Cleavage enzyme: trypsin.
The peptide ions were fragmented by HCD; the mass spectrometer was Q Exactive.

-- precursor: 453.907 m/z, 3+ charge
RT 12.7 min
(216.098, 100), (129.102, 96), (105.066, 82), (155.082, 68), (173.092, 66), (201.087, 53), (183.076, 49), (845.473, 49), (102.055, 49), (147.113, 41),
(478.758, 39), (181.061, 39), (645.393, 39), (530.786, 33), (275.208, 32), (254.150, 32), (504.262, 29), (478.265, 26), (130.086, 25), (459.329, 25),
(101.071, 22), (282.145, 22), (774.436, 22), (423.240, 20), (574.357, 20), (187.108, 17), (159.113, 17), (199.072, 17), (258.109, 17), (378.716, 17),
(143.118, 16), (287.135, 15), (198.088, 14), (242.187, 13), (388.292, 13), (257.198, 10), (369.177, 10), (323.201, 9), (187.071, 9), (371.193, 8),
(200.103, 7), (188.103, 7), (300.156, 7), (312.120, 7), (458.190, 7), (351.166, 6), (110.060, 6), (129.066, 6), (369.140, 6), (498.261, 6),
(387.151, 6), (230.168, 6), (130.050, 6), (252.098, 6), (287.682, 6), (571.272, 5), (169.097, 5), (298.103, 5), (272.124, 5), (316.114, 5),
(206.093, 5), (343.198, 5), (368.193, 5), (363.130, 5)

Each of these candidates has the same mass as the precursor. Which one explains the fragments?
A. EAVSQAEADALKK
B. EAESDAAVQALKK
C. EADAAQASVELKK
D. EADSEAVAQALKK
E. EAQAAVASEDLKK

A fits best. For the b and y ions, the match counts are 15 for A, 6 for B, 7 for C, 7 for D and 4 for E.

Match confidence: high, 90%
Fragment ions:
Q immonium: 101.071
a1: 102.055
y1-H2O: 129.102
y1-NH3: 130.086
y1: 147.113
internal VS-CO: 159.113
internal VS-H2O: 169.097
a2: 173.092
b2-H2O: 183.076
internal AD: 187.071
internal VS: 187.108
internal SQ-CO: 188.103
internal SQ-H2O: 198.088
internal QA: 200.103
b2: 201.087
internal SQ: 216.098
y4^2: 230.168
internal LK: 242.187
y2-H2O: 257.198
internal ADA: 258.109
internal AEA: 272.124
y2: 275.208
b3-H2O: 282.145
internal SQA: 287.135
y5^2: 287.682
internal EAD-H2O: 298.103
b3: 300.156
internal EAD: 316.114
y6^2: 323.201
b4-H2O: 369.177
internal ADAL: 371.193
y7-H2O^2: 378.716
internal AEAD: 387.151
y3: 388.292
y8^2: 423.240
y4: 459.329
y9-H2O^2: 478.265
y9-NH3^2: 478.758
y10^2: 530.786
y5: 574.357
y6: 645.393
y7: 774.436
y8: 845.473